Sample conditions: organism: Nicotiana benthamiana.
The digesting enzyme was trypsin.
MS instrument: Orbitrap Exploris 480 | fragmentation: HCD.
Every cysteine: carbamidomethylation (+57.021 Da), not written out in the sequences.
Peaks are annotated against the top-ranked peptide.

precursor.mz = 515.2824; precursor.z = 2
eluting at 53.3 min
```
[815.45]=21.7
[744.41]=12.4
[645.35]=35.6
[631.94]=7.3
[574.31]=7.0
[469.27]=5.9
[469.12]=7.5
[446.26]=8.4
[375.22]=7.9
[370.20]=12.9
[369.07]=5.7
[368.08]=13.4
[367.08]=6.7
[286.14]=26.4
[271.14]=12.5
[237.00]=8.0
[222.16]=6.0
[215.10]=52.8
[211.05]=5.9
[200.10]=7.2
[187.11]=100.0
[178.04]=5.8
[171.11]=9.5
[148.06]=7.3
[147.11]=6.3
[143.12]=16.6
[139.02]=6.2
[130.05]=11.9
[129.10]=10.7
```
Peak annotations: 147.11: y1 | 375.22: y3 | 446.26: y4 | 574.31: y5 | 645.35: y6 | 744.41: y7 | 815.45: y8 | 215.10: b2 | 286.14: b3 | 129.10: y1-H2O | 187.11: a2 | 143.12: int VA-CO | 171.11: int VA | 200.10: int AQ | 271.14: int AQA | 370.20: int AVAQ
Potential peptides:
1) DVAVAQAVEK | 0.99
PTMs: none; Share of listed intensity explained: 78%; Bond coverage: 7 of 9; Residues whose order the peaks leave open: D1-V2, V8-E9